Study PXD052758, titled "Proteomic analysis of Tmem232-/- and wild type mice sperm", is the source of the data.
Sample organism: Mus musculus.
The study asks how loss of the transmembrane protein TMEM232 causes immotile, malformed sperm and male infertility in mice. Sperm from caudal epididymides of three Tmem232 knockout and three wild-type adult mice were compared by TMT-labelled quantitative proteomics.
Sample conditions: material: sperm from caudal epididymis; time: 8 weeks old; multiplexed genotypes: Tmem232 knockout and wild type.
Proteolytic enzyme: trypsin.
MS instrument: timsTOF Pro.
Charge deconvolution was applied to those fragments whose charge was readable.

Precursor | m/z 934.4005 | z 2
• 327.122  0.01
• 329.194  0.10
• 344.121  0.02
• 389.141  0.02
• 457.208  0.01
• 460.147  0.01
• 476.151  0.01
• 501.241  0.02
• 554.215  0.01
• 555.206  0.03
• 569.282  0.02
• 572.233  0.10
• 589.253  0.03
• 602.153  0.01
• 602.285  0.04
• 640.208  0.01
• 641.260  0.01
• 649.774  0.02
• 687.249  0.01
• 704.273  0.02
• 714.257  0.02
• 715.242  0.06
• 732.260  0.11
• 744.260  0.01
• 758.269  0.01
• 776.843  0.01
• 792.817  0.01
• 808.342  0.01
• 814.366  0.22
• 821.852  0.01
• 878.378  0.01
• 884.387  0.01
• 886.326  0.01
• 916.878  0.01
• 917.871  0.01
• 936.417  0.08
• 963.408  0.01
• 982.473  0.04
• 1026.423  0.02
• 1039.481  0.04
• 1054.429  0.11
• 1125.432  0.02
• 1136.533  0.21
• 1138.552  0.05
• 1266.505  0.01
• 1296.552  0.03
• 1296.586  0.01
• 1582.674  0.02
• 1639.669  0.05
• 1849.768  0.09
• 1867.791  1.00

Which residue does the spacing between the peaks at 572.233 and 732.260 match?
The match is cysteine (C) with carbamidomethylation: gap 160.027, residue mass 160.031.

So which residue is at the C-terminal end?
R (arginine).

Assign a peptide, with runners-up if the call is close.
LDGGNDC(cam)PGPAPDTGDPGR
Assignment confidence: 0.99

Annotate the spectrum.
prec at 1867.791, y8 at 814.366, y12 at 1136.533, b7 at 732.260, b11 at 1054.429, y3 at 329.194, b6 at 572.233, b7-NH3 at 715.242, y17 at 1639.669, y11 at 1039.481, y10 at 982.473, y6 at 602.285, y13 at 1296.552, b6-NH3 at 555.206, y5 at 501.241, y16 at 1582.674, b7-H2O at 714.257, a11 at 1026.423, internal DGGN at 344.121, b5 at 457.208, b6-H2O at 554.215, b9 at 886.326, b13 at 1266.505